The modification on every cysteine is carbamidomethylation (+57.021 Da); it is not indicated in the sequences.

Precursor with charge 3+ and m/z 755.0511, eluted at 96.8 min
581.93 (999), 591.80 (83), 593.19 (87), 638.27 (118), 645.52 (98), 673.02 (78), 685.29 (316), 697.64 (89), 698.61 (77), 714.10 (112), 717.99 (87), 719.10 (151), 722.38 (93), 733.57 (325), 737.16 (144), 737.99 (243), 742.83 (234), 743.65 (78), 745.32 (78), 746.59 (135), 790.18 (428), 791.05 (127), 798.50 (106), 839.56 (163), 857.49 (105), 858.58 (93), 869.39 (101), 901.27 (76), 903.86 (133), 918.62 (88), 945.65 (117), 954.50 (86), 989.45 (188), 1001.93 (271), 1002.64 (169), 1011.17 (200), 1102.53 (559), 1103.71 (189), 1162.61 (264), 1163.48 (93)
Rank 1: DEDLLVLPTDAVLFEDPSFK
Posterior probability: 90%
Other candidates: none close
Error: +0.3 ppm | Intensity explained: 24% | Bonds covered: 7 of 19 | Neutral mass: 2262.131 Da | Residues the ladder does not order: D1-L5, P8-A11, V12-L13, D16-K20
Annotation:
591.80 b11++
593.19 y5
685.29 b6 or y12++
722.38 y6
733.57 y13++
790.18 y14++
798.50 b7
839.56 y15++
869.39 y7

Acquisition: The peptides result from digestion with trypsin. Precursors were fragmented using CID. Fragment masses are of low resolution, good to about 0.5 m/z.